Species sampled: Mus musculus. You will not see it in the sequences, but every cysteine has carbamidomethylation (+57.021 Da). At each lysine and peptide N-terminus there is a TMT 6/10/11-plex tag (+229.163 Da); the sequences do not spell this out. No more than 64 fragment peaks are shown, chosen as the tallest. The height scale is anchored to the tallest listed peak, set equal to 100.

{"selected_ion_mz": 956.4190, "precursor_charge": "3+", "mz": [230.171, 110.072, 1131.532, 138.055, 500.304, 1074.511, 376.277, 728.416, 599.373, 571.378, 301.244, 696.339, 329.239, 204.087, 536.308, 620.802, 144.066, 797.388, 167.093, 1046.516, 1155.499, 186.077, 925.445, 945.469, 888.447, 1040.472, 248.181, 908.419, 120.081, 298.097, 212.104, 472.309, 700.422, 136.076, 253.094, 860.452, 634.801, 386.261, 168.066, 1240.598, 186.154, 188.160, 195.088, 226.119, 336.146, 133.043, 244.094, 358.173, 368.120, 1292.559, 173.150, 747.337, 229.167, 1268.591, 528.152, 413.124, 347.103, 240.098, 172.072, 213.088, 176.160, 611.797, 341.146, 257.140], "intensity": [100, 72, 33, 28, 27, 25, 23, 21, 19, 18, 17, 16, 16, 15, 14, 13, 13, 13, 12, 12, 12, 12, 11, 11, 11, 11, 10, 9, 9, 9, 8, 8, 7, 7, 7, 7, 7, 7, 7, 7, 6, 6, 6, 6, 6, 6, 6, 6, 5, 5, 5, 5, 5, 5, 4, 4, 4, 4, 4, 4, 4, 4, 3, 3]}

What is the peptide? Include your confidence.
VGNVECGEGHFCHDN[Deamidated]QTCCK (confidence 95%)

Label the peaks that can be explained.
110.072 (Imm-H) | 120.081 (Imm-F) | 133.043 (Imm-C(cam)) | 167.093 (int. GH-CO) | 172.072 (int. GN) | 195.088 (int. GH) | 230.171 (tag ion) | 244.094 (int. N[Deamidated]Q) | 253.094 (int. HD) | 298.097 (int. CH) | 301.244 (a1+) | 329.239 (b1+) | 347.103 (int. ECG) | 368.120 (int. HDN[Deamidated]) | 376.277 (y1+) | 386.261 (b2+) | 413.124 (int. CHD) | 472.309 (a3+) | 500.304 (b3+) | 528.152 (int. CHDN[Deamidated]) | 536.308 (y2+) | 571.378 (a4+) | 599.373 (b4+) | 634.801 (b10++) | 696.339 (y3+) | 700.422 (a5+) | 728.416 (b5+) | 797.388 (y4+) | 860.452 (a6+) | 888.447 (b6+) | 908.419 (y5-NH3+) | 925.445 (y5+) | 945.469 (b7+) | 1040.472 (y6+) | 1046.516 (a8+) | 1074.511 (b8+) | 1131.532 (b9+) | 1155.499 (y7+) | 1240.598 (a10+) | 1268.591 (b10+) | 1292.559 (y8+)

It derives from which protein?
Progranulin (Grn, P28798), residues 512 to 531.

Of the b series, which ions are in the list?
b1, b2, b3, b4, b5, b6, b7, b8, b9 and b10.

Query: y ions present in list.
y1, y2, y3, y4, y5, y6, y7 and y8.